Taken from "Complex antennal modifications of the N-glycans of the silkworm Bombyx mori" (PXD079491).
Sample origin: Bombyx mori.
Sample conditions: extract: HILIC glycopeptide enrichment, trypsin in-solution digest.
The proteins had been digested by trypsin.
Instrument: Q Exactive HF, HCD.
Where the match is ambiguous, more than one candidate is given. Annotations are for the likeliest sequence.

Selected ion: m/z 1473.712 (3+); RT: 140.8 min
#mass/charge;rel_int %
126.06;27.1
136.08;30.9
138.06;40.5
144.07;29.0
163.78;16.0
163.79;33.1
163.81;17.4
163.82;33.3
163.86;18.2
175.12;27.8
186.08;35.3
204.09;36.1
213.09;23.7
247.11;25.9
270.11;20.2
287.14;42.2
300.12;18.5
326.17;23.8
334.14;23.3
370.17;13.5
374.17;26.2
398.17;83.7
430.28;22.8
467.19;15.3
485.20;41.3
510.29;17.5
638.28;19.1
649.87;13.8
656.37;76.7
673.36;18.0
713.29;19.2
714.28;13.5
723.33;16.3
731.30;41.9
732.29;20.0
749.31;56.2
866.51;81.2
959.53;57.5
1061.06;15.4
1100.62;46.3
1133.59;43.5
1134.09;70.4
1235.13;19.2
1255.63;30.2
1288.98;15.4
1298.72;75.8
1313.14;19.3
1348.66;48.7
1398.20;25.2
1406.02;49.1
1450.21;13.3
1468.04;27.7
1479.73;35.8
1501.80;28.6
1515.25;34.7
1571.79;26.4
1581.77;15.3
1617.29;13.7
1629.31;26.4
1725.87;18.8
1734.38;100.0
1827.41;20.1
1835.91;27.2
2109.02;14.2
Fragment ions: 136.08 [immonium Y]; 175.12 [y1]; 370.17 [a3]; 398.17 [b3]; 467.19 [b4-H2O]; 485.20 [b4]; 1450.21 [y27 2+]; 1571.79 [y15]
Ranking:
1. YSFSVYDESTVIEVEPDSEVQPHLPSPTSPSEEAEIVIGR (0.60)
Precursor neutral mass: 4418.114 Da